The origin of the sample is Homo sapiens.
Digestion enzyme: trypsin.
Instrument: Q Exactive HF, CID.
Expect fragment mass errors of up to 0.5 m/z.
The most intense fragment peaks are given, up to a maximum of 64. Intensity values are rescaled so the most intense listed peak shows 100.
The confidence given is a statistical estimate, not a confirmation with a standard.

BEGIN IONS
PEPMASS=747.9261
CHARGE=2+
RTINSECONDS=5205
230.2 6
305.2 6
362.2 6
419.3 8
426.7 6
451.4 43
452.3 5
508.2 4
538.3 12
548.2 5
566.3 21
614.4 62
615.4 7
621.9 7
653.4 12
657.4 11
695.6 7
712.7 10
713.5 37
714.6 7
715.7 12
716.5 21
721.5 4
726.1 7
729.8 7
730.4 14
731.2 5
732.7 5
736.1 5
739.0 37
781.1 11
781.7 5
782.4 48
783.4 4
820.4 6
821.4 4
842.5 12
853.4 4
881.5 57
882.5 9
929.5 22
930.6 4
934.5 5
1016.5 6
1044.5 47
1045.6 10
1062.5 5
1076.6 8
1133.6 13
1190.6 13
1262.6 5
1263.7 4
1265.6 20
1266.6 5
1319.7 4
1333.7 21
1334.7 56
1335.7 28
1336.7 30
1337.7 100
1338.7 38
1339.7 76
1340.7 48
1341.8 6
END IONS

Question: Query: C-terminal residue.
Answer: Lysine, symbol K.

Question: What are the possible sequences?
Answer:
1. (+304.21)-GGFSEVYK(+304.21), confident

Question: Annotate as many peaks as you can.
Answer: 451.4 y1+; 614.4 y2+; 713.5 y3+; 842.5 y4+; 929.5 y5+; 1076.6 y6+; 1133.6 y7+; 362.2 b1+; 419.3 b2+; 566.3 b3+; 653.4 b4+; 782.4 b5+; 881.5 b6+; 1044.5 b7+; 695.6 y3-H2O+; 548.2 b3-H2O+; 538.3 a3+; 853.4 a6+; 1016.5 a7+; 739.0 p-H2O++; 452.3 y1+ isotope; 615.4 y2+ isotope; 714.6 y3+ isotope; 783.4 b5+ isotope; 882.5 b6+ isotope; 930.6 y5+ isotope; 1045.6 b7+ isotope

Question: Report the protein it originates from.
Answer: Serine/threonine-protein kinase tousled-like 1 (TLK1, Q9UKI8), residues 465 to 472; number of other genes with the same peptide: 1.